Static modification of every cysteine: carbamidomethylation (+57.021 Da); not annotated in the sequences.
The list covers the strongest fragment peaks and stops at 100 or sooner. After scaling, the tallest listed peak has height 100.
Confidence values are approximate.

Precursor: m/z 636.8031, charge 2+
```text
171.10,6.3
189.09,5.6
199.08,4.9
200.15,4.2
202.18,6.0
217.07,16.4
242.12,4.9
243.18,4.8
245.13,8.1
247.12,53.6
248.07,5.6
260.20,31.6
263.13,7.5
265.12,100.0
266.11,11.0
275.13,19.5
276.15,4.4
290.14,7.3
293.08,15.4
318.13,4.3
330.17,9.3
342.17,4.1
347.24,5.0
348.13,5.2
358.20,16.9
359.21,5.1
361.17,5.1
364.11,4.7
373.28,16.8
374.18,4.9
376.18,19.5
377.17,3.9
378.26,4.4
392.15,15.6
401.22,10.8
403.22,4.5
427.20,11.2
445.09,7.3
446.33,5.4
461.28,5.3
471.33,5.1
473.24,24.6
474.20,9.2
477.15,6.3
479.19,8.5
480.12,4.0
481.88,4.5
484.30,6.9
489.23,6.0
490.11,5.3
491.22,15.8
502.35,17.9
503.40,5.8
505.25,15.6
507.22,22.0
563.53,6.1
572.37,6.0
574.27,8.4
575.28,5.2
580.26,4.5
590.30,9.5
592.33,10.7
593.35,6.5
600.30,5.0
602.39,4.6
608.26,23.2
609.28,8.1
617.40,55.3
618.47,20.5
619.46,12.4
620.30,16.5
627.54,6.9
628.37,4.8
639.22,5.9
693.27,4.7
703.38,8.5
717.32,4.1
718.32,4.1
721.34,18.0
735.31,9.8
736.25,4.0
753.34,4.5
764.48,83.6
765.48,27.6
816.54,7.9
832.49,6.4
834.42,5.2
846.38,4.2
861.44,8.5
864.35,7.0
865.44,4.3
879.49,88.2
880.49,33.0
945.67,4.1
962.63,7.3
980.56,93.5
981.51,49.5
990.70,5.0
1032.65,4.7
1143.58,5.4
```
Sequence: EYTDFDEIIK, 99%
Molecular formula: C58H85N11O21
Calculated monoisotopic mass: 1271.5921 Da
Bond coverage: 8 of 9
Residues the ladder does not order: I9-K10
Annotation: {"y2": 260.20, "a2": 265.12, "b2-H2O": 275.13, "b2": 293.08, "y3": 373.28, "y3 M+1": 374.18, "b3-H2O": 376.18, "b3-H2O M+1": 377.17, "b4-H2O": 491.22, "y4": 502.35, "y4 M+1": 503.40, "y9++": 572.37, "y5": 617.40, "y5 M+1": 618.47, "b6-H2O": 753.34, "y6": 764.48, "y6 M+1": 765.48, "y7-H2O": 861.44, "y7": 879.49, "y7 M+1": 880.49, "y8": 980.56, "y8 M+1": 981.51, "y9": 1143.58}

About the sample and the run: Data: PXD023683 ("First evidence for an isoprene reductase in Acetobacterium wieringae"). The sample: organism: enrichment culture (Acetobacterium wieringae and Comamonas sp.); material: cells; medium: H2/bicarbonate minimal medium; treatment: isoprene; time: 10 days. Proteins were subjected to digestion with trypsin. Fragmentation: HCD; instrument: Orbitrap Fusion Lumos. The fragment scans are low resolution (about ±0.5 m/z).